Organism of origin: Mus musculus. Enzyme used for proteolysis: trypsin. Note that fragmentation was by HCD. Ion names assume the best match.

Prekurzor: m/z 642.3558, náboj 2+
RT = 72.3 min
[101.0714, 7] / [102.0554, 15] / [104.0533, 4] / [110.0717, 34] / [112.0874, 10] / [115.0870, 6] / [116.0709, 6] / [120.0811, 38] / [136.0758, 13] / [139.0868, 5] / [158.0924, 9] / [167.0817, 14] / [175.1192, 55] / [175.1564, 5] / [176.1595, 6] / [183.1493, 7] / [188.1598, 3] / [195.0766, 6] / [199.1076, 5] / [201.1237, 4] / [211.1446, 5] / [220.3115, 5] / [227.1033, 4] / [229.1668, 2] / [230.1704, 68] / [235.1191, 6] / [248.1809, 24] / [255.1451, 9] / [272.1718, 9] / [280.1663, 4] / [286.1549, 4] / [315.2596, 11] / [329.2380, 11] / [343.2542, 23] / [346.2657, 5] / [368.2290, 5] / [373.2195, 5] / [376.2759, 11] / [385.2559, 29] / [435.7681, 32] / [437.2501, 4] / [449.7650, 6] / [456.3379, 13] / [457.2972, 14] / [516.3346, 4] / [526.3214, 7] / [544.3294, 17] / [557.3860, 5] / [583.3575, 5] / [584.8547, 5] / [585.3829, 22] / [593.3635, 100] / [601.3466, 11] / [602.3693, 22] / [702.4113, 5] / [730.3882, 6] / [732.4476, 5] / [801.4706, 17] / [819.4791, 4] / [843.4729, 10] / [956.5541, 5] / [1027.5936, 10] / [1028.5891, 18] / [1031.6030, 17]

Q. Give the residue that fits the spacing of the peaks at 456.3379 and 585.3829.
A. They sit 129.0450 apart, and that matches glutamate (E) (residue mass 129.0426).

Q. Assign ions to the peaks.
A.
175.1192,y1 +R
385.2559,y3 +PL
343.2542,b1 +(+229.16)-L
456.3379,b2 +I
585.3829,b3 +E
732.4476,b4 +F
158.0924,y1-NH3
368.2290,y3-NH3
601.3466,y5-H3PO4
730.3882,y6-H3PO4
843.4729,y7-H3PO4
801.4706,b5-H3PO4
315.2596,a1
557.3860,a3
593.3635,prec-H3PO4^2
183.1493,internal PL-CO
211.1446,internal PL
102.0554,Imm-E
112.0874,Imm-R-NH3
120.0811,Imm-F
230.1704,whole tag

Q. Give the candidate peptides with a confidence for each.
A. {"(+229.16)-LIEFS(+79.97)PLR": "confident"}

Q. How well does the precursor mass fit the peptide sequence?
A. +6.3 ppm, based on a calculated m/z of 642.3517.

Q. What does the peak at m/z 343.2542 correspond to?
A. The peak at m/z 343.2542 comes from b1, that is, the first residue (L), charge 1+.

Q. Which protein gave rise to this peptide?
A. N-acetylgalactosamine kinase (Galk2, Q68FH4), residues 204 to 211.

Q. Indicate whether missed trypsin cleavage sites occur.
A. Count: 0.